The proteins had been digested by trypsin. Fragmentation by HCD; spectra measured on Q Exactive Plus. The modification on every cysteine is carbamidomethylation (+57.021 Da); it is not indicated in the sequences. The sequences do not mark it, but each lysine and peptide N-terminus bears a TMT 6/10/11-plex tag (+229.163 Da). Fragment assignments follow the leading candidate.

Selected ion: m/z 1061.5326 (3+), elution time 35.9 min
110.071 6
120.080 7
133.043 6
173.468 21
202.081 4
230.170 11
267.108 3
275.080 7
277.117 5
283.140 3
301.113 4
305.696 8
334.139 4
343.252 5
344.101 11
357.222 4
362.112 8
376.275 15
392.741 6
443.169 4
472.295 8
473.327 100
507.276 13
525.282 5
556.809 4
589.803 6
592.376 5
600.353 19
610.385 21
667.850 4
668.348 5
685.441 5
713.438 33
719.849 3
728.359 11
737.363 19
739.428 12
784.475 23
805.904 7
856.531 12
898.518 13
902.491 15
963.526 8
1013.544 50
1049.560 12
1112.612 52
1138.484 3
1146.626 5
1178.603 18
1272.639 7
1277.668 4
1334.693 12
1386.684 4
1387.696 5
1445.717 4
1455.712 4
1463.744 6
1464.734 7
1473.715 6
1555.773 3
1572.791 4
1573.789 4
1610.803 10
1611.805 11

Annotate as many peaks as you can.
376.275 → y1 +K
473.327 → y2 +P
610.385 → y3 +H
305.696 → y3++
739.428 → y4 +E
902.491 → y5 +Y
1049.560 → y6 +F
525.282 → y6++
1178.603 → y7 +E
589.803 → y7++
1277.668 → y8 +V
1334.693 → y9 +G
667.850 → y9++
1463.744 → y10 +E
1610.803 → y11 +F
805.904 → y11++
343.252 → b1 +L
472.295 → b2 +E
600.353 → b3 +Q
713.438 → b4 +I
784.475 → b5 +A
898.518 → b6 +N
1013.544 → b7 +D
1112.612 → b8 +V
1272.639 → b9 +C
1386.684 → b10 +N
1473.715 → b11 +S
1572.791 → b12 +V
592.376 → y3-H2O
1445.717 → y10-H2O
1455.712 → b11-H2O
685.441 → a4
202.081 → int NS
267.108 → int EH
275.080 → int CN
277.117 → int FE
301.113 → int AND
334.139 → int FEG
344.101 → int CNS-H2O
362.112 → int CNS
110.071 → imm. H
120.080 → imm. F
133.043 → imm. C(cam)
230.170 → intact tag
668.348 → y9++ iso1
1387.696 → b10 iso1
1573.789 → b12 iso1
1611.805 → y11 iso1

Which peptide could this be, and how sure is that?
LEQIANDVCNSVFEGVEFYEHPK
Estimated probability: 99%

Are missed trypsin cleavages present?
Zero.

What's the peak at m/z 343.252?
Peak m/z 343.252 -> b1: the first residue (L), charge 1+.

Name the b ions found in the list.
b1, b2, b3, b4, b5, b6, b7, b8, b9, b10, b11 and b12.